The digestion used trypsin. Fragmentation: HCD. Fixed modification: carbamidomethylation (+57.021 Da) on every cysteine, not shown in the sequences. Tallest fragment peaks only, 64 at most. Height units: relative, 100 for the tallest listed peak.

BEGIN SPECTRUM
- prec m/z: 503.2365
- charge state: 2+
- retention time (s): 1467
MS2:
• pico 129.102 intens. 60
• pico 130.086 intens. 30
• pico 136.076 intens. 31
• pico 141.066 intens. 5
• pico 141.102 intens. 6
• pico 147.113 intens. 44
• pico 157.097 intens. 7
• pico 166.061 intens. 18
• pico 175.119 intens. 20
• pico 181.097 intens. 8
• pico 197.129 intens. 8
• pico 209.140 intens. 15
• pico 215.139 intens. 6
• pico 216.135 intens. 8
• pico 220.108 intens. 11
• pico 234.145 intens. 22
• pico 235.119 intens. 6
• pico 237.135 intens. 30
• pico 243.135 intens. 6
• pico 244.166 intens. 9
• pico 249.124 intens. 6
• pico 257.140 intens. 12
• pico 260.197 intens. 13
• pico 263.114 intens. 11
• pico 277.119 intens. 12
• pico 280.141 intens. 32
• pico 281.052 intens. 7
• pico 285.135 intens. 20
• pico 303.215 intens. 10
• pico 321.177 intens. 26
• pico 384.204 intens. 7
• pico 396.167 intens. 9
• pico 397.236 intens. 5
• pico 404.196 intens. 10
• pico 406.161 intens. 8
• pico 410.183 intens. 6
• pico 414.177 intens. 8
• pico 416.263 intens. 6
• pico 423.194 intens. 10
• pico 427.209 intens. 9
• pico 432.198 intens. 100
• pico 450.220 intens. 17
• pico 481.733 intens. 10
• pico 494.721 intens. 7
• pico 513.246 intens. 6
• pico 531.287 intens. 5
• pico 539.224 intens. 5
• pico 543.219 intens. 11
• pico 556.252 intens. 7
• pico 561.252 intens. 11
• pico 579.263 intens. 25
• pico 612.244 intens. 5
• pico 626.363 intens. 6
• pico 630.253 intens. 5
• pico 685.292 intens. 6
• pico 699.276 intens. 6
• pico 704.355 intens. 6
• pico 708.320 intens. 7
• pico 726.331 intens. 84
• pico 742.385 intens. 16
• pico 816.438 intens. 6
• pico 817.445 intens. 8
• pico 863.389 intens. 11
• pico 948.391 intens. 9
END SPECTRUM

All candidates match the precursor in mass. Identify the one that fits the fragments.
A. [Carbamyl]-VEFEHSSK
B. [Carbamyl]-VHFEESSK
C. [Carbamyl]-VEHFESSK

The answer is [Carbamyl]-VHFEESSK, option B. How many b and y ions does each candidate match? 6 for A, 12 for B and 8 for C.

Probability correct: 0.99
Ion assignments: {"y7++": 432.198, "y6": 726.331, "y1-H2O": 129.102, "y1": 147.113, "b2": 280.141, "y1-NH3": 130.086, "y3": 321.177, "y5": 579.263, "y2": 234.145, "int HF": 285.135, "y4": 450.220, "int HF-CO": 257.140, "int FE": 277.119, "y5-H2O": 561.252, "int HFEE": 543.219, "y7": 863.389, "y7-H2O++": 423.194, "b3": 427.209, "int HFE-H2O": 396.167, "int HFE": 414.177, "y2-H2O": 216.135, "int FEE": 406.161, "y6-H2O": 708.320, "b4": 556.252, "p-NH3++": 494.721, "b5": 685.292, "int FE-CO": 249.124}